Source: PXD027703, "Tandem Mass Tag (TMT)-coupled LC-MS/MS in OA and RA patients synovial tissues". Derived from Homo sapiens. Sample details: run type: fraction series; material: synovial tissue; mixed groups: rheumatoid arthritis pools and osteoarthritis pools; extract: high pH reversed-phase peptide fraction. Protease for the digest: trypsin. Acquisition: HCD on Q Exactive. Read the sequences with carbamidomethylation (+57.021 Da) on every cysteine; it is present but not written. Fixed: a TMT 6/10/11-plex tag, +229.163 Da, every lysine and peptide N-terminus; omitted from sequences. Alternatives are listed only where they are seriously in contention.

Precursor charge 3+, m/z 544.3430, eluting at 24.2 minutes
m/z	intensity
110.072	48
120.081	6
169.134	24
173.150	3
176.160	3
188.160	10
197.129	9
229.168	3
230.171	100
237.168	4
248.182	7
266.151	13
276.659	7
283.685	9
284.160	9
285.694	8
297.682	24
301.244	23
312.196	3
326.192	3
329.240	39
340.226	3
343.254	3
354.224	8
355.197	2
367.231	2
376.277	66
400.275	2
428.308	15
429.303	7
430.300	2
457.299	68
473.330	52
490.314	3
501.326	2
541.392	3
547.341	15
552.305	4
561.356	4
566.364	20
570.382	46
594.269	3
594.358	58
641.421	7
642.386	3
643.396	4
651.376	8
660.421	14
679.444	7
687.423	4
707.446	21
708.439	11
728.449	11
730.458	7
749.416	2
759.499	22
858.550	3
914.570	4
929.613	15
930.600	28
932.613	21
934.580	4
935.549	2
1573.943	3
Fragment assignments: 376.277 (y1 +K), 473.330 (y2 +P), 237.168 (y2++), 570.382 (y3 +P), 285.694 (y3++), 641.421 (y4 +A), 728.449 (y5 +S), 329.240 (b1 +V), 457.299 (b2 +Q), 594.358 (b3 +H), 297.682 (b3++), 707.446 (b4 +L), 354.224 (b4++), 301.244 (a1), 429.303 (a2), 566.364 (a3), 679.444 (a4), 169.134 (internal PV-CO), 197.129 (internal PV), 266.151 (internal APP), 284.160 (internal PVS), 355.197 (internal PVSA), 110.072 (imm(H)), 230.171 (intact tag)
Possible identities: {"VQHLPVSAPPK": "secure"}
Modified residues: only the fixed ones; Mass error: +6.1 ppm; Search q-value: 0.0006; Source protein: Titin (TTN, Q8WZ42); Residues: 33636-33646; Species: Homo sapiens; Observed mass: 1630.007 Da